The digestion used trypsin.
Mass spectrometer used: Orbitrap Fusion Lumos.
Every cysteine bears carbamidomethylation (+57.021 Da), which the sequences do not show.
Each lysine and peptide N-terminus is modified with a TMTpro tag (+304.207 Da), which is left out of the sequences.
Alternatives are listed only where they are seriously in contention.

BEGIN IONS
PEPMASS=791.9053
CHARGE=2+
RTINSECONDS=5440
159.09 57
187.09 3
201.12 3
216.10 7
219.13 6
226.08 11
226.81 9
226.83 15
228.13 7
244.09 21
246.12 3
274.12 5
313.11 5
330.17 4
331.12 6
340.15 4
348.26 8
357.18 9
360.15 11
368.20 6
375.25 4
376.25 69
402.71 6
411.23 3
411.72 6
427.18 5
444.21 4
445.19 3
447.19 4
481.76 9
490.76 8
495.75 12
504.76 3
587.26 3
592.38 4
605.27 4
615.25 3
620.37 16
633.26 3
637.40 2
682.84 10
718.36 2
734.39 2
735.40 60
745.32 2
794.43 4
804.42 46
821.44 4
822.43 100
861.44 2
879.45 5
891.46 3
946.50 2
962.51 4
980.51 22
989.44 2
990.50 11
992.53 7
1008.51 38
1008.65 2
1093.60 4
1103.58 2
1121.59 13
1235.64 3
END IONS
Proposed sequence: APFDSWLNESL (confidence 0.99)
PTMs: only the fixed ones; Monoisotopic mass: 1581.8000 Da; Order not fixed by the main ion series: P2-F3, S10-L11
What each peak is: immonium W = 159.09, y2-H2O = 201.12, internal-NE-CO = 216.10, y2 = 219.13, internal-NE-H2O = 226.08, internal-LN = 228.13, internal-NE = 244.09, internal-SW-CO = 246.12, internal-SW = 274.12, internal-NES-H2O = 313.11, y3-H2O = 330.17, internal-NES = 331.12, a1 = 348.26, internal-LNE = 357.18, internal-PFD = 360.15, b1 = 376.25, y4-H2O = 444.21, y4-NH3 = 445.19, internal-PFDS = 447.19, a3 = 592.38, b3 = 620.37, internal-PFDSW = 633.26, b4 = 735.40, a5 = 794.43, b5-H2O = 804.42, b5 = 822.43, a6 = 980.51, b6-H2O = 990.50, b6 = 1008.51, a7 = 1093.60, b7-H2O = 1103.58, b7 = 1121.59, b8 = 1235.64